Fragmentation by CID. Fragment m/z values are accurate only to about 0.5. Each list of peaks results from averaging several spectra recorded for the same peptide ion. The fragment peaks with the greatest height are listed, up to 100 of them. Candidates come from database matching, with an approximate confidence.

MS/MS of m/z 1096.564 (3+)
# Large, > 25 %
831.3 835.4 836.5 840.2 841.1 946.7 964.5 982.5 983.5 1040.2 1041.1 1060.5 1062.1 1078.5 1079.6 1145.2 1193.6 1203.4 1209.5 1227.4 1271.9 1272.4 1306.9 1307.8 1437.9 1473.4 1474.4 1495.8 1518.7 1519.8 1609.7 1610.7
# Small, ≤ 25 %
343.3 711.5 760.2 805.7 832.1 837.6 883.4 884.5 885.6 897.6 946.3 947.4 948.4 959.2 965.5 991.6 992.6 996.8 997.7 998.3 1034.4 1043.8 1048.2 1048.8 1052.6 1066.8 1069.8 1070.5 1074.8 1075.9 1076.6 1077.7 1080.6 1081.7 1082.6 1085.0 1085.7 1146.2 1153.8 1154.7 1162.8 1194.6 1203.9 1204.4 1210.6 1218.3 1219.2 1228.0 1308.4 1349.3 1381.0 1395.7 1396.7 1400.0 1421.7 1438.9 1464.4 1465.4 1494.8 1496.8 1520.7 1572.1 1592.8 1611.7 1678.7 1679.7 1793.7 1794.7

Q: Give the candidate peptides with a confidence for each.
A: GLKDNFAHVQVSVVDC(+57.02)PDLTKEPFTFPVK
How sure: firm

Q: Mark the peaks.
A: 343.3 = y3, 711.5 = y12^2, 805.7 = b15^2, 835.4 = y7, 836.5 = y7 M+1, 840.2 = y14^2, 883.4 = b8, 884.5 = b8 M+1, 885.6 = b16^2, 897.6 = y15^2, 947.4 = y8-NH3 or y16^2, 964.5 = y8, 965.5 = y8 M+1, 982.5 = b9, 983.5 = b9 M+1, 991.6 = b18^2, 996.8 = y17^2, 1040.2 = y18^2, 1048.2 = b19^2 or b28^3, 1077.7 = y28^3, 1153.8 = y20^2 or b21-H2O^2, 1162.8 = b21^2, 1193.6 = y10, 1194.6 = y10 M+1, 1203.4 = y21^2, 1209.5 = b11, 1210.6 = b11 M+1, 1227.4 = b22^2, 1271.9 = y22^2, 1306.9 = y11 or y23^2, 1349.3 = b24^2, 1381.0 = y24^2, 1395.7 = b13, 1396.7 = b13 M+1, 1400.0 = b25^2, 1421.7 = y12, 1437.9 = y25^2, 1464.4 = b26-H2O^2, 1473.4 = b26^2, 1494.8 = b14, 1518.7 = y13, 1519.8 = y13 M+1, 1609.7 = b15, 1610.7 = b15 M+1, 1678.7 = y14, 1679.7 = y14 M+1, 1793.7 = y15, 1794.7 = y15 M+1

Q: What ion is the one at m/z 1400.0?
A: m/z 1400.0 is labelled b25^2, which refers to the first 25 residues (GLKDNFAHVQVSVVDCPDLTKEPFT), charge 2+.

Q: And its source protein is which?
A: Ester hydrolase C11orf54 homolog (Q5U2Q3), residues 23 to 51.

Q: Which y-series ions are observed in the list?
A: y3, y7, y8, y10, y12, y13, y14, y15, y17, y18, y21, y22, y24, y25 and y28.

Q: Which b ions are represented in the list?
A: b8, b9, b11, b13, b14, b15, b16, b18, b21, b22, b24, b25 and b26.